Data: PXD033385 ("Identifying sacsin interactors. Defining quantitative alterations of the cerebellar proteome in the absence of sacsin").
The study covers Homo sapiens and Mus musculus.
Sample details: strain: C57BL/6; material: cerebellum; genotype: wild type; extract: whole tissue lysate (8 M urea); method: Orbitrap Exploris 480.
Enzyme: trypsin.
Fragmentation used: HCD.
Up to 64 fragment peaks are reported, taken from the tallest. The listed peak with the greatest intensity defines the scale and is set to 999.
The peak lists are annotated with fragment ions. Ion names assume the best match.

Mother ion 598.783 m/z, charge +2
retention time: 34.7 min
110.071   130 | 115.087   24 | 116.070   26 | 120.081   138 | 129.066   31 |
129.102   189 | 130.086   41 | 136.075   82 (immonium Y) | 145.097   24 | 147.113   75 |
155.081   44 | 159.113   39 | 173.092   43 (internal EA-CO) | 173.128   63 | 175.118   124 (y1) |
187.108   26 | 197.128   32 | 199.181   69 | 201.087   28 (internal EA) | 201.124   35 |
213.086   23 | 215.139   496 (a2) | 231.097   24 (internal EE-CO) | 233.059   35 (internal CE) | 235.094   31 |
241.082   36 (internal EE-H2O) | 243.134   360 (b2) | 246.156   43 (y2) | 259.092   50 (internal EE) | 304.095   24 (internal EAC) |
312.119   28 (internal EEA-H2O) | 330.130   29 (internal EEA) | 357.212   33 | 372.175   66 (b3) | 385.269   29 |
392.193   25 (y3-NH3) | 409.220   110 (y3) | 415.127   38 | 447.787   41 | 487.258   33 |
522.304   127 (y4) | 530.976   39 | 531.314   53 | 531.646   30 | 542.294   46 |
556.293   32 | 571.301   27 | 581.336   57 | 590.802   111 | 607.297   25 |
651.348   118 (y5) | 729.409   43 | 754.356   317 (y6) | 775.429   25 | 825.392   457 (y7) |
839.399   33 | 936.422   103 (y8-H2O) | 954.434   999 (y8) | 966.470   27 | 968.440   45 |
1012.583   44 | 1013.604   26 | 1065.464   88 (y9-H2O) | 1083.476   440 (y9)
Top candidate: IEEACEIYAR (secure, 99%)
Explained intensity: 69% | Backbone bonds with an ion: 9 of 9 | Neutral mass: 1195.551 Da